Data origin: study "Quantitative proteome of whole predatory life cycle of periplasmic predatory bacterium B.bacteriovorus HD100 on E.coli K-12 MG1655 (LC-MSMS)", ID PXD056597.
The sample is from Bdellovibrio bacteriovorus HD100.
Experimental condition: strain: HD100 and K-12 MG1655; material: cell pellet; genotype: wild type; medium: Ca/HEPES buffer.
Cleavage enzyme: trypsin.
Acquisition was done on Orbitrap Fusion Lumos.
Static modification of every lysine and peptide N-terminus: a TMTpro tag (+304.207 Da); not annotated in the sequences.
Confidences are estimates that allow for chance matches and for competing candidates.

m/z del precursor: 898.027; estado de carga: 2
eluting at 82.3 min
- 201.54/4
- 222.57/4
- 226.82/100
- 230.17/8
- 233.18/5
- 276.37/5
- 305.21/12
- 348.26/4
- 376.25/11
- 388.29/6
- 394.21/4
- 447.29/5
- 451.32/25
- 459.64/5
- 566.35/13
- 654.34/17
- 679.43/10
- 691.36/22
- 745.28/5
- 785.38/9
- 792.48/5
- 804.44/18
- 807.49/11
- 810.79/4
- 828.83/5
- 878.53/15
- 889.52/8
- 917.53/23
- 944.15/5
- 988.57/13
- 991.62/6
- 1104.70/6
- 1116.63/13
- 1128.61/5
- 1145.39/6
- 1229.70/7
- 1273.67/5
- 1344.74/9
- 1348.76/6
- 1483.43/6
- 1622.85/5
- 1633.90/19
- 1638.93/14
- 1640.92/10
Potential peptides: {"AAEDLLAQIDK": "secure, 99%"}
Theoretical neutral mass: 1794.0384 Da; Protein's organism: Bdellovibrio bacteriovorus; Measured neutral mass: 1794.039 Da
Interpreted peaks:
305.21  intact tag
348.26  a1
376.25  b1
447.29  b2
451.32  y1
566.35  y2
679.43  y3
691.36  b4
804.44  b5
807.49  y4
878.53  y5
917.53  b6
988.57  b7
991.62  y6
1104.70  y7
1116.63  b8
1229.70  b9
1344.74  b10
1348.76  y9